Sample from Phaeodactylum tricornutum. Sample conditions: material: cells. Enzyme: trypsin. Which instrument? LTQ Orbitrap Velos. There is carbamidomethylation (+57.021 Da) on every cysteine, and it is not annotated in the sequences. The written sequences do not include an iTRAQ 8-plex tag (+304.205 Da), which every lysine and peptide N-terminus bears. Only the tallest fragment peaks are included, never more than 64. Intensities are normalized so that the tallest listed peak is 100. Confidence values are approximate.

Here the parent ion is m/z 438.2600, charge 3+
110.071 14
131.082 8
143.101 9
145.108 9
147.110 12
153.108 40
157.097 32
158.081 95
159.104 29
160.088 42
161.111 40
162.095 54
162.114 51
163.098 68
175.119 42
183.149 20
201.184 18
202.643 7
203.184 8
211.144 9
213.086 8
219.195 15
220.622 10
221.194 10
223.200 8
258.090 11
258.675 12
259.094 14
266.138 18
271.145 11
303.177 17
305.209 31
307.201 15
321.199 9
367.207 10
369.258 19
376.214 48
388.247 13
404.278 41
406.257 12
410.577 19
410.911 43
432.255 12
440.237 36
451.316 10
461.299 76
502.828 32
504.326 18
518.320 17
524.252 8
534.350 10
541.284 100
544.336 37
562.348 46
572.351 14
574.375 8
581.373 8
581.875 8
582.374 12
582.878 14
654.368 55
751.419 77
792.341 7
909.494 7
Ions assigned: y1 175.12, y2 303.18, y3 440.24, y3 2+ 220.62, y4 541.28, y4 2+ 271.15, y5 654.37, y6 751.42, y6 2+ 376.21, y8 909.49, b1 404.28, b2 461.30, b3 562.35, y4-NH3 524.25, y6-H2O 2+ 367.21, b3-H2O 544.34, a3 534.35, precursor-H2O 3+ 432.26, int PL-CO 183.15, int PL 211.14, H immonium 110.07
Matches:
- VGTPLTHQR	firm
PTMs: only the fixed ones; Molecular formula: C50[13C]7H97N18[15N]O16; Calculated mass: 1311.7566 Da; Error: +1.2 ppm; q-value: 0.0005; Protein match: Carotenoid isomerase (CRTISO3, B7G5U6); Observed mass: 1311.758 Da; Order not shown by the fragments: none